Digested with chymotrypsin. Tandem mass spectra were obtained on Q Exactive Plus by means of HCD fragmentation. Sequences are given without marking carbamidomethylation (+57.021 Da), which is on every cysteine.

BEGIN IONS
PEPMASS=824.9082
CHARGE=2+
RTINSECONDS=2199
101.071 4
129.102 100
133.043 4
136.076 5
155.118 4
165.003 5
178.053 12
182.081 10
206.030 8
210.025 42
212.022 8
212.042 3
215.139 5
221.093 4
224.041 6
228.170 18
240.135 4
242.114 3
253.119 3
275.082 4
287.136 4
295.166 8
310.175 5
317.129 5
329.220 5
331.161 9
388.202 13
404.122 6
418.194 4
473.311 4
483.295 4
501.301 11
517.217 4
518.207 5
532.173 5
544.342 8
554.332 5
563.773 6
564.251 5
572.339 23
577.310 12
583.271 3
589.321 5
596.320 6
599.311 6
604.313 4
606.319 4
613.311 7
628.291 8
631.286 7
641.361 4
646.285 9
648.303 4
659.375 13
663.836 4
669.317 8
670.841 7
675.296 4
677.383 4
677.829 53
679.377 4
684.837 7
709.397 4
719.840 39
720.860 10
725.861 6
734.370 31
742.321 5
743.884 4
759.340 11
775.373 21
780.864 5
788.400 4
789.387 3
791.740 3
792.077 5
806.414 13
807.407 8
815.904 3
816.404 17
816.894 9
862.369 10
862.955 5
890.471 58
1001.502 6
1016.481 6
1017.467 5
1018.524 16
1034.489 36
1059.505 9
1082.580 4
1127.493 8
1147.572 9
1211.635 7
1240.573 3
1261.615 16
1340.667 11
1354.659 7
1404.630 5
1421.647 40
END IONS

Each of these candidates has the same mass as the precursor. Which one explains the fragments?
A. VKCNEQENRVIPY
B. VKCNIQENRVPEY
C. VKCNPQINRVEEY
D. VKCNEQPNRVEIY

D, namely VKCNEQPNRVEIY. Matched b and y ions per candidate: 12 for A, 9 for B, 8 for C and 18 for D.

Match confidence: 0.99
Ion assignments:
182.081 → y1
295.166 → y2
679.377 → y5
890.471 → y7
1018.524 → y8
1147.572 → y9
1261.615 → y10
1421.647 → y11
775.373 → y12++
228.170 → b2
388.202 → b3
631.286 → b5
759.340 → b6
563.773 → b9++
613.311 → b10++
1354.659 → b11
677.829 → b11++
734.370 → b12++
1001.502 → y8-NH3
1404.630 → y11-NH3
742.321 → b6-NH3
669.317 → b11-NH3++
725.861 → b12-NH3++
815.904 → precursor-H2O++
404.122 → CNE internal
709.397 → PNRVEI internal
101.071 → immonium Q
133.043 → immonium C(cam)
136.076 → immonium Y